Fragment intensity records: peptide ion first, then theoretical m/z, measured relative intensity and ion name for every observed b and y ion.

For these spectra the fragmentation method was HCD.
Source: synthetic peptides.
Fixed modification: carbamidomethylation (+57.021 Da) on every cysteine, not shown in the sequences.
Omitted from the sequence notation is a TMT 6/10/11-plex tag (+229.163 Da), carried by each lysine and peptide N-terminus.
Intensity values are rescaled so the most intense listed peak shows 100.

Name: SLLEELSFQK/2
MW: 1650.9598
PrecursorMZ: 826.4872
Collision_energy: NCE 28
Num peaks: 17
317.202 47 b1
376.276 76 y1
430.286 78 b2
504.334 50 y2
543.370 74 b3
651.403 49 y3
672.413 77 b4
738.435 100 y4
801.456 97 b5
851.519 74 y5
914.540 68 b6
980.561 83 y6
1001.572 37 b7
1109.604 60 y7
1222.688 56 y8
1276.699 50 b9
1335.772 25 y9

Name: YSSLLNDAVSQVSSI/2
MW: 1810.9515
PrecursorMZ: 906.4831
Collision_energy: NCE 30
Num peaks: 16
132.102 4 y1
219.134 19 y2
306.166 9 y3
393.234 8 b1
405.234 13 y4
480.266 8 b2
533.293 8 y5
567.298 9 b3
680.382 55 b4
793.466 66 b5
907.509 25 b6
1022.536 45 b7
1093.573 100 b8
1192.641 94 b9
1279.673 21 b10
1407.732 13 b11

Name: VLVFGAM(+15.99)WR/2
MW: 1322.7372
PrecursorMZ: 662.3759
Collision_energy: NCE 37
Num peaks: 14
175.119 55 y1
329.239 100 b1
361.198 24 y2
442.323 79 b2
541.391 76 b3
636.292 6 y5
688.460 27 b4
745.481 48 b5
783.361 9 y6
816.518 66 b6
882.429 7 y7
963.553 10 b7
995.513 12 y8
1149.633 2 b8

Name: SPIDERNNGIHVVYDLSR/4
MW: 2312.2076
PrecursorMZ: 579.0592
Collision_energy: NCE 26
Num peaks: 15
375.235 3 y3
488.258 38 b11+++
494.764 7 y8++
521.280 17 b7++
554.304 14 b13+++
557.957 66 y14+++
579.817 100 y10++
606.812 3 b9++
642.366 28 b4
647.001 7 b15+++
653.325 17 y5
663.354 24 b10++
731.884 14 b11++
752.394 21 y6
851.462 7 y7

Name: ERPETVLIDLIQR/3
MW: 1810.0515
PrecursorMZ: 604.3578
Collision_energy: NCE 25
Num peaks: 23
175.119 12 y1
258.161 5 b2++
303.178 2 y2
306.687 3 b3++
371.208 8 b4++
379.232 1 y6++
416.262 1 y3
421.732 3 b5++
471.266 7 b6++
527.808 10 b7++
529.346 47 y4
584.350 8 b8++
612.367 4 b3
641.864 100 b9++
644.373 10 y5
698.406 20 b10++
726.930 2 y12++
754.948 11 b11++
818.977 13 b12++
870.541 6 y7
969.609 3 y8
1070.657 4 y9
1296.752 2 y11

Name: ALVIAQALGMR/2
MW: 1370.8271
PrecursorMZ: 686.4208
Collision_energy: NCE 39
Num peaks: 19
175.119 60 y1
301.207 100 b1
306.159 5 y2
363.181 12 y3
414.291 90 b2
476.265 9 y4
513.360 91 b3
547.302 11 y5
626.444 67 b4
675.361 12 y6
697.481 42 b5
746.398 38 y7
825.540 31 b6
859.482 48 y8
896.577 32 b7
958.550 44 y9
1009.661 7 b8
1066.682 9 b9
1071.634 42 y10

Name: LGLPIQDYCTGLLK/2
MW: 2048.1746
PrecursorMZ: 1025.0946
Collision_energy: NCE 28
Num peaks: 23
343.254 21 b1
376.276 36 y1
400.276 13 b2
489.360 13 y2
513.360 100 b3
602.444 3 y3
659.465 10 y4
723.497 13 b5
760.513 5 y5
768.918 18 y11++
825.460 3 y12++
851.555 10 b6
853.971 5 y13++
920.544 8 y6
966.582 33 b7
1083.607 26 y7
1129.646 3 b8
1198.634 5 y8
1326.693 8 y9
1536.829 23 y11
1560.829 3 b12
1673.913 3 b13
1706.935 5 y13

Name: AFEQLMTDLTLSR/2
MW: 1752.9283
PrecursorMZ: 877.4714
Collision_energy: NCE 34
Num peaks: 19
175.119 29 y1
262.151 9 y2
301.207 46 b1
448.276 23 b2
577.318 32 b3
589.367 100 y5
704.394 9 y6
705.377 43 b4
805.441 12 y7
818.461 36 b5
936.482 22 y8
949.501 24 b6
1049.566 16 y9
1050.549 15 b7
1165.576 48 b8
1177.625 23 y10
1278.660 8 b9
1306.667 18 y11
1453.736 28 y12